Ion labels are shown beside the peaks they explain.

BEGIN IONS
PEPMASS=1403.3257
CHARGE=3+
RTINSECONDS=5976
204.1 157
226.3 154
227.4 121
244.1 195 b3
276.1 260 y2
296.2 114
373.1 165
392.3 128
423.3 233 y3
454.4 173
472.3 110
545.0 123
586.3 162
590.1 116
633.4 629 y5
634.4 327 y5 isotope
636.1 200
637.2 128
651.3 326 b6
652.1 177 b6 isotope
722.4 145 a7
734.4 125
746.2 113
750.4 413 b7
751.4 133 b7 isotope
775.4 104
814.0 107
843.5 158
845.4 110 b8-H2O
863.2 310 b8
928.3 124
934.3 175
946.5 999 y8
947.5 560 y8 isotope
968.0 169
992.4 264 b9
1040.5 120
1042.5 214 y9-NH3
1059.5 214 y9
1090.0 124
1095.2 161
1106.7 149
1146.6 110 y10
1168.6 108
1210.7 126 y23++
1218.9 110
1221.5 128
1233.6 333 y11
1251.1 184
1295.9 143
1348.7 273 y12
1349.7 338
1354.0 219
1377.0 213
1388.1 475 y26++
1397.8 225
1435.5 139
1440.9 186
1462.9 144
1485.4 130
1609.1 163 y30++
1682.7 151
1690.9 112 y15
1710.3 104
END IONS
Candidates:
- AGDDYEVLELDDVPKENSSGSSPLDQVDSSLPSEPIFEK: 90%
Mods: none
Chemical formula: C181H279N43O72
Theoretical neutral mass: 4206.9492 Da
Precursor mass error: +1.4 ppm
Intensity explained: 54%
Species: Homo sapiens
Observed mass: 4206.955 Da

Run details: The analysed material came from Homo sapiens. Sample conditions: strain: HEK; material: cell lysate; extract: GFP-Trap immunoprecipitation, on-bead trypsin/LysC digest; time: 2 days after transfection. The peptides result from digestion with trypsin. Fragmentation by HCD; spectra measured on Orbitrap Fusion. Expect fragment mass errors of up to 0.5 m/z.